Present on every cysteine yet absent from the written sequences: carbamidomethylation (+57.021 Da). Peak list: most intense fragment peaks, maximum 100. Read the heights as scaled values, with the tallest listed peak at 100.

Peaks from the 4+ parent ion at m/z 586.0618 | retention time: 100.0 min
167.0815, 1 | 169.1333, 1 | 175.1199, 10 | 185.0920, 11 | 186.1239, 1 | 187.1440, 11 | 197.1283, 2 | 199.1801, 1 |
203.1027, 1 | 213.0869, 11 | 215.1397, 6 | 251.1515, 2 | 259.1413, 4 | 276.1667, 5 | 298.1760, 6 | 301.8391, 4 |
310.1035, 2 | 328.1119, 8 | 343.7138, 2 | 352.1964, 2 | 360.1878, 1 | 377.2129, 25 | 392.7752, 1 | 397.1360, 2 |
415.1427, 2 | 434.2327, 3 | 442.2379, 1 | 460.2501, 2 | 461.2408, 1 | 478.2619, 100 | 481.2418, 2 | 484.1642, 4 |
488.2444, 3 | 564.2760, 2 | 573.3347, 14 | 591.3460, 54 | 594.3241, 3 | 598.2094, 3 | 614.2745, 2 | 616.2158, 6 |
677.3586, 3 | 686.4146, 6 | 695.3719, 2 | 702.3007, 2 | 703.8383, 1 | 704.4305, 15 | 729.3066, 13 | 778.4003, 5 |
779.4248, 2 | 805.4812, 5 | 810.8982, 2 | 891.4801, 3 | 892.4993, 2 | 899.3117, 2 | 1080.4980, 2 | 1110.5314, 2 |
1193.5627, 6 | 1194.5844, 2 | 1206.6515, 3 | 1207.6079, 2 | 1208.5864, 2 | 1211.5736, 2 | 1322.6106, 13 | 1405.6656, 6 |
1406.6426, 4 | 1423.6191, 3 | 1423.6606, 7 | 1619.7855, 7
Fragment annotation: 175.1199 -> y1, 276.1667 -> y2, 377.2129 -> y3, 478.2619 -> y4, 591.3460 -> y5, 704.4305 -> y6, 805.4812 -> y7, 213.0869 -> b2, 328.1119 -> b3, 415.1427 -> b4, 616.2158 -> b6, 729.3066 -> b7, 1080.4980 -> b10, 1193.5627 -> b11, 1322.6106 -> b12, 1423.6606 -> b13, 259.1413 -> y2-NH3, 360.1878 -> y3-NH3, 460.2501 -> y4-H2O, 461.2408 -> y4-NH3, 573.3347 -> y5-H2O, 686.4146 -> y6-H2O, 343.7138 -> y6-H2O++, 310.1035 -> b3-H2O, 397.1360 -> b4-H2O, 484.1642 -> b5-H2O, 598.2094 -> b6-H2O, 1405.6656 -> b13-H2O, 1406.6426 -> b13-NH3, 703.8383 -> b13-NH3++, 1619.7855 -> b15-H2O, 810.8982 -> b15-NH3++, 185.0920 -> a2, 187.1440 -> int. LT-CO, 197.1283 -> int. LT-H2O, 203.1027 -> int. TT, 215.1397 -> int. LT, 251.1515 -> int. HL, 352.1964 -> int. LTH, 481.2418 -> int. THLE, 614.2745 -> int. PDSSNI
Possible sequences: {"DPDSSNILTHLETLTLLTTTR": "confident"}
Formula: C100H169N27O37 | Calculated mass: 2340.2173 Da | Error: +0.4 ppm | Share of listed intensity explained: 86% | Backbone bonds with an ion: 16 of 20 | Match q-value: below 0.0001 | From protein: Protein HGH1 homolog (SMACR_00897, A0A8S8ZRK9) | Residues: 271-291 | Neutral mass: 2340.218 Da | Order taken from the database: D1-P2, S5-N6, L8-H10

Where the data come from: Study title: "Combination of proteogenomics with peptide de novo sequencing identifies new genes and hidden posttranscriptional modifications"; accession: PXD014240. The sample originates from Sordaria macrospora. Experimental condition: strain: R19027 (wild type); genotype: wild type; genome: PRJNA391581; material: mycelium; time: 7 days; medium: BMM liquid medium; method: trypsin digestion, pH 8. Digestion of the proteins employed trypsin.